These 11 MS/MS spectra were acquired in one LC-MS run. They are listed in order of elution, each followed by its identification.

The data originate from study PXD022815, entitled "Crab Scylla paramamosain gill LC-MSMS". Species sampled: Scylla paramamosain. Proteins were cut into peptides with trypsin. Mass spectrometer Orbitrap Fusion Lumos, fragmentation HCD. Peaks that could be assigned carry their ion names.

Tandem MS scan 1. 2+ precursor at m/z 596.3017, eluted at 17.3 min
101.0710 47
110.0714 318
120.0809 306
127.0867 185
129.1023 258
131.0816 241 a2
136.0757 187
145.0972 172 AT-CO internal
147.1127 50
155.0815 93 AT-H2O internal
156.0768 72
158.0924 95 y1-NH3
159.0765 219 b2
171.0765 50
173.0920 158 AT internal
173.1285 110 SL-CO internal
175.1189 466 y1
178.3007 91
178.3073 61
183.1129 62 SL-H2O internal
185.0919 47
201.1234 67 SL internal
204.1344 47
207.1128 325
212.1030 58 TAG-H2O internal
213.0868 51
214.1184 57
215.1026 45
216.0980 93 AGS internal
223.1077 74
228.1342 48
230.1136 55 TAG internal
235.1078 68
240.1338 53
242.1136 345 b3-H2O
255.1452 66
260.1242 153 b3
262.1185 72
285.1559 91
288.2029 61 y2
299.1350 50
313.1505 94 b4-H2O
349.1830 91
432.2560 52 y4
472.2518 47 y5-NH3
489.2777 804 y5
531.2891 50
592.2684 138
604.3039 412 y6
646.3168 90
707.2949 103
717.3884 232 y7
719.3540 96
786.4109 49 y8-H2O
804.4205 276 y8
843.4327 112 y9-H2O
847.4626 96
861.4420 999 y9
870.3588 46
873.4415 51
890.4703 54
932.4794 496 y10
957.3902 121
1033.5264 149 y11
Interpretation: SATAGSLDGGSLR
Assignment confidence: 99%
Close rivals: none
PTMs: none; Monoisotopic mass: 1190.5891 Da; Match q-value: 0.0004; Source protein: Anion exchange protein (O3P69_008263, A0AAW0T0P0); Protein's organism: Scylla paramamosain; Measured neutral mass: 1190.589 Da; Residues whose order the peaks leave open: S1-A2, G10-S11

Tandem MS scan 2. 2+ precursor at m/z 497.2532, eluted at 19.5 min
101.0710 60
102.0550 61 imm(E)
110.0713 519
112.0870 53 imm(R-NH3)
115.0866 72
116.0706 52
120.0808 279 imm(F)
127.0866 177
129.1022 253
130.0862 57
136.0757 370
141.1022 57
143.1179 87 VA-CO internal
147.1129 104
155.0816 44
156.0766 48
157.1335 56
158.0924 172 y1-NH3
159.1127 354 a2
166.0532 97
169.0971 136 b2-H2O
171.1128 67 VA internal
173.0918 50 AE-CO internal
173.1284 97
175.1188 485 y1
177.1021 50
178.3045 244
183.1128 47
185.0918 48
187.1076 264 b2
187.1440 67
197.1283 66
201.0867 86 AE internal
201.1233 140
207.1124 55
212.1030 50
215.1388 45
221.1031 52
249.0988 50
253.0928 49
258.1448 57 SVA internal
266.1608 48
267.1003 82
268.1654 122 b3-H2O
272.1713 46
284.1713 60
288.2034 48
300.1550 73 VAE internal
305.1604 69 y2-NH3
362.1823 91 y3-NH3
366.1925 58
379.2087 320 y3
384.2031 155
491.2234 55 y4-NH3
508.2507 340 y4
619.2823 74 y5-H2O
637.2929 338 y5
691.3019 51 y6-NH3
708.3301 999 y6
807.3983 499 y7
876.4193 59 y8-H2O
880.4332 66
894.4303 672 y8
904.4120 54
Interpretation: VSVAEEGFR
Assignment confidence: 99%
Close rivals: none
PTMs: none; Monoisotopic mass: 992.4927 Da; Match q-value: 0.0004; Source protein: Phosphate carrier protein, mitochondrial (O3P69_008000, A0AAW0T008); Protein's organism: Scylla paramamosain; Measured neutral mass: 992.492 Da; Residues whose order the peaks leave open: G7-F8

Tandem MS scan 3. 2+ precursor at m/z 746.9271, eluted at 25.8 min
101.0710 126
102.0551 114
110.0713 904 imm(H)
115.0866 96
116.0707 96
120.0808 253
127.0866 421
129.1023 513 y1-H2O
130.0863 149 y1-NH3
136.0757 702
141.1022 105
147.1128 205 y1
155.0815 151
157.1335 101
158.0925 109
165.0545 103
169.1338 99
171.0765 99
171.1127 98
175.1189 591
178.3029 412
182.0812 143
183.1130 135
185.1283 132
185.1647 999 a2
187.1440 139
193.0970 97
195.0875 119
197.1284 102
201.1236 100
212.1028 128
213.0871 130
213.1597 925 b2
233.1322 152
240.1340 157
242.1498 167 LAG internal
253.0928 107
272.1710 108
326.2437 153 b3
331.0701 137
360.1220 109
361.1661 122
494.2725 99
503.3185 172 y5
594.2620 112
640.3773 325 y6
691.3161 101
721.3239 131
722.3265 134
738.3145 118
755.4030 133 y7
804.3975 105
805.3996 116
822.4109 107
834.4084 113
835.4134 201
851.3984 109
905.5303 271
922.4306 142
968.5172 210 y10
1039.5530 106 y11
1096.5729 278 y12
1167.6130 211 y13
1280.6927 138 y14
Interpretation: IVLAGAGGVDHGSLVK
Assignment confidence: 99%
Close rivals: none
PTMs: none; Monoisotopic mass: 1491.8409 Da; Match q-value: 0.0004; Measured neutral mass: 1491.840 Da; Residues whose order the peaks leave open: I1-V2, G7-V9, G12-V15

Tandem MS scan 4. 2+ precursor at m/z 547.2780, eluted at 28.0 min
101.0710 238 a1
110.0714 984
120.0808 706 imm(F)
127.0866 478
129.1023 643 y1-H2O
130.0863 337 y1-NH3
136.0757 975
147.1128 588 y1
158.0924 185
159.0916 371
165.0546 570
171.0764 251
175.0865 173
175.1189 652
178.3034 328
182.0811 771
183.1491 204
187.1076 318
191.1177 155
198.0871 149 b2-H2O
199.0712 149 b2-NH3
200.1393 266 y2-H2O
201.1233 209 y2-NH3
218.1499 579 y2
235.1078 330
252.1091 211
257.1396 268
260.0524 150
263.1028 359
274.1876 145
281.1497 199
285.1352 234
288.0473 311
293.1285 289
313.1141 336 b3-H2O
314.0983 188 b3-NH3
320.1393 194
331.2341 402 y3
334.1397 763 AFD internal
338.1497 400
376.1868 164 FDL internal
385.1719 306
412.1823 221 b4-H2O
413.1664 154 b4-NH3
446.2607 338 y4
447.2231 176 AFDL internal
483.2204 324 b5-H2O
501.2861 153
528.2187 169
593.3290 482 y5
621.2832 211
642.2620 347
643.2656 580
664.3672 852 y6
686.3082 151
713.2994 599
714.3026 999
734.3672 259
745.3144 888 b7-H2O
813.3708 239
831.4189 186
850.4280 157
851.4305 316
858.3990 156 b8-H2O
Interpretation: QSDVAFDLAK
Assignment confidence: 99%
Close rivals: none
PTMs: none; Monoisotopic mass: 1092.5451 Da; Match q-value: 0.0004; Source protein: Laminin subunit beta-1 (O3P69_007682, A0AAW0UY27); Protein's organism: Scylla paramamosain; Measured neutral mass: 1092.541 Da; Residues whose order the peaks leave open: Q1-V4

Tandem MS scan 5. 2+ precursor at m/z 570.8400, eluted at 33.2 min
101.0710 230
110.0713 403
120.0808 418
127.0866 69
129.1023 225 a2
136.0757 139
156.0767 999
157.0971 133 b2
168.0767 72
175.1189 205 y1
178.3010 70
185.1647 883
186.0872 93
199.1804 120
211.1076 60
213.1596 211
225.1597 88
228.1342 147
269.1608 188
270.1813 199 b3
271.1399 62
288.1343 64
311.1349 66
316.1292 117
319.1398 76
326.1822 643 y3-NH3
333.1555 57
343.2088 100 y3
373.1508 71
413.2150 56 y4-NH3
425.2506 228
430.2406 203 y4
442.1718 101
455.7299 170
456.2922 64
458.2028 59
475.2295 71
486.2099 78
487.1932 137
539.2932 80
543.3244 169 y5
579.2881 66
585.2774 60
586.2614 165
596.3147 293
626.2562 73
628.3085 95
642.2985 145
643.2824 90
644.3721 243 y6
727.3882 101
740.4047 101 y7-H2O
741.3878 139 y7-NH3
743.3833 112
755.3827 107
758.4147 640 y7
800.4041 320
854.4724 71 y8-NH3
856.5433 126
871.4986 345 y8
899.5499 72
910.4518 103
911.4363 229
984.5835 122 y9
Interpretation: GVLLNTLSPAR
Assignment confidence: 99%
Close rivals: none
PTMs: none; Monoisotopic mass: 1139.6663 Da; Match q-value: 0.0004; Source protein: Saccharopine dehydrogenase (NAD(+), L-glutamate-forming) (O3P69_019927, A0AAW0SM31); Protein's organism: Scylla paramamosain; Measured neutral mass: 1139.665 Da; Residues whose order the peaks leave open: G1-V2, P9-A10

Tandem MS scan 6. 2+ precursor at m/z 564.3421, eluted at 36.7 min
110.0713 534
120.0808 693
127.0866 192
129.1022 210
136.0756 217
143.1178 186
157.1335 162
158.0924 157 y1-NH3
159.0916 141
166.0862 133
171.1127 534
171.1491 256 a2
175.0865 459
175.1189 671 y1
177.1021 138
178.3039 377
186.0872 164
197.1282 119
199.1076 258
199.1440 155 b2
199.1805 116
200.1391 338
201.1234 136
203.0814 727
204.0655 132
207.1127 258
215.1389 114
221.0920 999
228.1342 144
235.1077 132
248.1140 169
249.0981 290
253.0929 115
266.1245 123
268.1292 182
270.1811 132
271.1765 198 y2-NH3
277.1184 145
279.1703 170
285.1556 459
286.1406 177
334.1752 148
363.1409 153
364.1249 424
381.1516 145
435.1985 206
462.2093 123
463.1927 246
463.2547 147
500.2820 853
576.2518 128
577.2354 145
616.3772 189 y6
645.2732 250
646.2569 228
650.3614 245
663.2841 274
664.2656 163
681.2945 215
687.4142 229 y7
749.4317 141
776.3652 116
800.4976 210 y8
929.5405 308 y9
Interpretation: VVELASAVALR
Assignment confidence: 90%
Close rivals: none
PTMs: none; Monoisotopic mass: 1126.6710 Da; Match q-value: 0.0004; Source protein: Nuclear pore protein (O3P69_010694, A0AAW0THE6); Protein's organism: Scylla paramamosain; Measured neutral mass: 1126.670 Da; Residues whose order the peaks leave open: S6-L10

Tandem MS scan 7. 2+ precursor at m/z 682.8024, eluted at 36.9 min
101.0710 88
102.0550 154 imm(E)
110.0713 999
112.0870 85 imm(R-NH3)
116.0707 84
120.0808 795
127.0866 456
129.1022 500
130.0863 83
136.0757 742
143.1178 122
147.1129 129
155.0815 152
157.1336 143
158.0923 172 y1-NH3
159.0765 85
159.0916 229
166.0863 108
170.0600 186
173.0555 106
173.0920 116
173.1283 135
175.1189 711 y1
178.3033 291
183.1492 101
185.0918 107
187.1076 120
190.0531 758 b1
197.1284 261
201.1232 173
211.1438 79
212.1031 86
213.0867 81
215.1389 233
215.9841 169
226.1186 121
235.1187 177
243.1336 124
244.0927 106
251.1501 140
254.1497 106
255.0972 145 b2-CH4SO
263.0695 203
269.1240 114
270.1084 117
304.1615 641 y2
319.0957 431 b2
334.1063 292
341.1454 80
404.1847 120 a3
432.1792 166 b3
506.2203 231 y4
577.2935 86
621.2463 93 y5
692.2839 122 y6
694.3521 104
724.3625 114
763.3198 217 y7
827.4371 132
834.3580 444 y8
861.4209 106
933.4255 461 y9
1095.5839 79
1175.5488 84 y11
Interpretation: [+42.0106]-M[+15.9949]EIVAAADSDER
Assignment confidence: 99%
Close rivals: none
PTMs: acetylation on the N-terminus and oxidation on M1; Monoisotopic mass: 1363.5926 Da; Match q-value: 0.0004; Source protein: Phosphotransferase (O3P69_000998, A0AAW0USS4); Protein's organism: Scylla paramamosain; Measured neutral mass: 1363.590 Da; Residues whose order the peaks leave open: S9-D10

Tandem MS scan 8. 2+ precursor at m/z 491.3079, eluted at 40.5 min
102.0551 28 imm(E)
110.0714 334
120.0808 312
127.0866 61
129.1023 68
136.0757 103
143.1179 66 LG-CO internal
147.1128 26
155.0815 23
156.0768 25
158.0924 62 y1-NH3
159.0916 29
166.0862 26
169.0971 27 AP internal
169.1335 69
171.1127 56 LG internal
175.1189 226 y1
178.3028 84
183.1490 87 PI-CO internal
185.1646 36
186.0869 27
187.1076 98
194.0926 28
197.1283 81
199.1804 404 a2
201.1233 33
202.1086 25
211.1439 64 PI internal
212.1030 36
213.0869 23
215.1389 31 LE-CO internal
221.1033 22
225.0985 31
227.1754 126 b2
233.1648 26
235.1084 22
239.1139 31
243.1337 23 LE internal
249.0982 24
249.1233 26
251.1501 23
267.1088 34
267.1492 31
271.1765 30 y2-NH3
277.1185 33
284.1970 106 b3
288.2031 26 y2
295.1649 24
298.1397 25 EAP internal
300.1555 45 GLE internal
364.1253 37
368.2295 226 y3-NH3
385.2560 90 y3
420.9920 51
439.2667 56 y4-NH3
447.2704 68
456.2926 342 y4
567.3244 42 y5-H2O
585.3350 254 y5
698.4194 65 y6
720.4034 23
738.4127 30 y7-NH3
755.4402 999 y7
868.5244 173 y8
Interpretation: LLGLEAPIR
Assignment confidence: 99%
Close rivals: none
PTMs: none; Monoisotopic mass: 980.6019 Da; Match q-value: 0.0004; Source protein: Complex I-49kD (O3P69_011595, A0AAW0T8G9); Protein's organism: Scylla paramamosain; Measured neutral mass: 980.601 Da; Residues whose order the peaks leave open: none

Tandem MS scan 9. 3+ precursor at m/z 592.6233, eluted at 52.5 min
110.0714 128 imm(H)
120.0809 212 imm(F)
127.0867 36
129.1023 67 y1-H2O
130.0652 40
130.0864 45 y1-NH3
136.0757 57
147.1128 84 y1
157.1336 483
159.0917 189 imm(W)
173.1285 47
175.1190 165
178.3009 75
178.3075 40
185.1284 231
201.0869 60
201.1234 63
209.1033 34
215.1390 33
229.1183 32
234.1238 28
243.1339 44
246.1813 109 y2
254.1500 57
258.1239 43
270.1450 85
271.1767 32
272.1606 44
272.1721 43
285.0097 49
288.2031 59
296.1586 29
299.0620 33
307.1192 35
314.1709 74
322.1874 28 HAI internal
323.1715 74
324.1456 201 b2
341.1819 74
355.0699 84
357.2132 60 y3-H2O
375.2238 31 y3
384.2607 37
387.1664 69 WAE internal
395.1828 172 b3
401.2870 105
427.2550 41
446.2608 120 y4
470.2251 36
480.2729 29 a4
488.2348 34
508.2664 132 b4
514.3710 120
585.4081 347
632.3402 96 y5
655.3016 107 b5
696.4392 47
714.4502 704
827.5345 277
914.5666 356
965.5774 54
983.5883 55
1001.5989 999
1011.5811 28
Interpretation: WHAIM[+15.9949]IDNFWAEVK
Assignment confidence: 99%
Close rivals: none
PTMs: oxidation on M5; Monoisotopic mass: 1774.8501 Da; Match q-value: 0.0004; Measured neutral mass: 1774.848 Da; Residues whose order the peaks leave open: W1-H2, I6-F9
Likely also present: ALSSIEAILIR/2 at m/z 593.36, with y1 175.1190, b2 185.1284, b3 272.1606, y2 288.2031, y3 401.2870, y4 514.3710, y5 585.4081, y6 714.4502, y7 827.5345, y8 914.5666, y9 1001.5989

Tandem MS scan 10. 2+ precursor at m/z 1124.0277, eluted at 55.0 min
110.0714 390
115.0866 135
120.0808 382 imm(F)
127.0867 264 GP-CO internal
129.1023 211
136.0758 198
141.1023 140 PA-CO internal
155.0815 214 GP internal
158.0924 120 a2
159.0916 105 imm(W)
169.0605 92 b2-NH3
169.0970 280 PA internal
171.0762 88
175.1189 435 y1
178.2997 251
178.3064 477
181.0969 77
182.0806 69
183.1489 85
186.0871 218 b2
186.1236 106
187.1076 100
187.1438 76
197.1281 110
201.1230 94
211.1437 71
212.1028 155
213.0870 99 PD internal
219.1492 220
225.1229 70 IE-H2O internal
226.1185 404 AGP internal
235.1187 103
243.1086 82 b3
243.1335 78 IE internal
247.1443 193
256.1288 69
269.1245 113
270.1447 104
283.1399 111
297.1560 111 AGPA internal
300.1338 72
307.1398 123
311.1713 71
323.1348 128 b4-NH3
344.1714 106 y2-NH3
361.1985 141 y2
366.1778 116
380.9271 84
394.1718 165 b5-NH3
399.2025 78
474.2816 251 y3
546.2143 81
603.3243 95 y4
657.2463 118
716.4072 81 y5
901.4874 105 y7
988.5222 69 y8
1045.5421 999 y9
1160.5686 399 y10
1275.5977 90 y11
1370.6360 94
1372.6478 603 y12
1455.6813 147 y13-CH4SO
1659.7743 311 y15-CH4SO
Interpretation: NAGPAIGFM[+15.9949]PDDGSGQIEIWR
Assignment confidence: 99%
Close rivals: none
PTMs: oxidation on M9; Monoisotopic mass: 2246.0426 Da; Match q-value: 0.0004; Source protein: Gelsolin-like domain-containing protein (O3P69_013724, A0AAW0SQ84); Protein's organism: Scylla paramamosain; Measured neutral mass: 2246.041 Da; Residues whose order the peaks leave open: N1-A2, P4-M9, G15-Q16

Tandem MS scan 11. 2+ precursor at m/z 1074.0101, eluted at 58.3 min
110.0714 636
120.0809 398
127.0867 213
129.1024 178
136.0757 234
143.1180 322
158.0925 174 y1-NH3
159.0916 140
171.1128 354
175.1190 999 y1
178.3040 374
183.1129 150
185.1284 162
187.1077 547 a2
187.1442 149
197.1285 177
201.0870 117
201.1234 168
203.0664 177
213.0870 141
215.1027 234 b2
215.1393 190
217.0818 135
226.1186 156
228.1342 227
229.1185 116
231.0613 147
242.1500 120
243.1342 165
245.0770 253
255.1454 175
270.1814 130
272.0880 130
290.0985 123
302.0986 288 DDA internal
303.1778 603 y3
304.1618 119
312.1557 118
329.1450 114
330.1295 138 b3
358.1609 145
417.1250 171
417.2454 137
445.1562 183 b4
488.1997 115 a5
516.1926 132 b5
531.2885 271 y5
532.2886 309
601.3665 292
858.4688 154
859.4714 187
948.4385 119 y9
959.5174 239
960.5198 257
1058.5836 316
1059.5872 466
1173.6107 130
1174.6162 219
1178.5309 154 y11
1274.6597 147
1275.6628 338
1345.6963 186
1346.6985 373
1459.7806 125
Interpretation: DVDDAILNITESTNDLDAGR
Assignment confidence: 90%
Close rivals: none
PTMs: none; Monoisotopic mass: 2146.0026 Da; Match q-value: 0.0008; Source protein: Talin-2 (O3P69_000954, A0AAW0UWY4); Protein's organism: Scylla paramamosain; Measured neutral mass: 2146.006 Da; Residues whose order the peaks leave open: D1-V2, I6-I9, T10-E11, S12-D15, L16-D17, A18-G19